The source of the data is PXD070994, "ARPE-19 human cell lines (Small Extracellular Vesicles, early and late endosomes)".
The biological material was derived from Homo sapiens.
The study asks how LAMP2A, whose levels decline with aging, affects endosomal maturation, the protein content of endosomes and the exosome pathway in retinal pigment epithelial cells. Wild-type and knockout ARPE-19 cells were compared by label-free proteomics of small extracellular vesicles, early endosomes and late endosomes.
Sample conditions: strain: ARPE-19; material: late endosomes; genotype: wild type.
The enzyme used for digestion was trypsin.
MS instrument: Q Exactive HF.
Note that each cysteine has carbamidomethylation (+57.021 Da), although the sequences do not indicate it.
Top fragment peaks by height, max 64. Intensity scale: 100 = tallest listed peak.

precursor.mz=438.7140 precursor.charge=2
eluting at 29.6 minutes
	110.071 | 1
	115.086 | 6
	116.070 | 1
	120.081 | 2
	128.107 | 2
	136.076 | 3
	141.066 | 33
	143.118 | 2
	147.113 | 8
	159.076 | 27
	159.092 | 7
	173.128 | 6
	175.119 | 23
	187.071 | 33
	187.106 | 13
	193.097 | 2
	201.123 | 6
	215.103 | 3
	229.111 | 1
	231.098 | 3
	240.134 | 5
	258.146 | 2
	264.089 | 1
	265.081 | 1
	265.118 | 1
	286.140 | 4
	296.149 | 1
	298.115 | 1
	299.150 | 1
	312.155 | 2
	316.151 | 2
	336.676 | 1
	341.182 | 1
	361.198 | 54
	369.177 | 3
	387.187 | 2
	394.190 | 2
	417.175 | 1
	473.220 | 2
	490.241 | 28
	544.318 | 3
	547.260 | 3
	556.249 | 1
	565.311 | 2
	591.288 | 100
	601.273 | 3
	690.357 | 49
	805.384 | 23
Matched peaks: y1 at 175.119; y2 at 361.198; y3 at 490.241; y4 at 591.288; y4^2 at 296.149; y5 at 690.357; y6 at 805.384; b2 at 187.071; b3 at 286.140; b4 at 387.187; y5-H2O^2 at 336.676; y6-H2O^2 at 394.190; b4-H2O at 369.177; a2 at 159.076; a3 at 258.146; int VT-CO at 173.128; int DV-CO at 187.106; int VT at 201.123; int DV at 215.103; int TE at 231.098; int DVT at 316.151; int TEW at 417.175; imm. W at 159.092
First choice: ADVTEWR, probability 0.99
Molecular formula: C38H57N11O13
Precursor error: -0.3 ppm
Matched intensity: 81%
Backbone bonds with an ion: 6 of 6
Species: Homo sapiens
Precursor neutral mass: 875.413 Da
Stretches of unproven order: none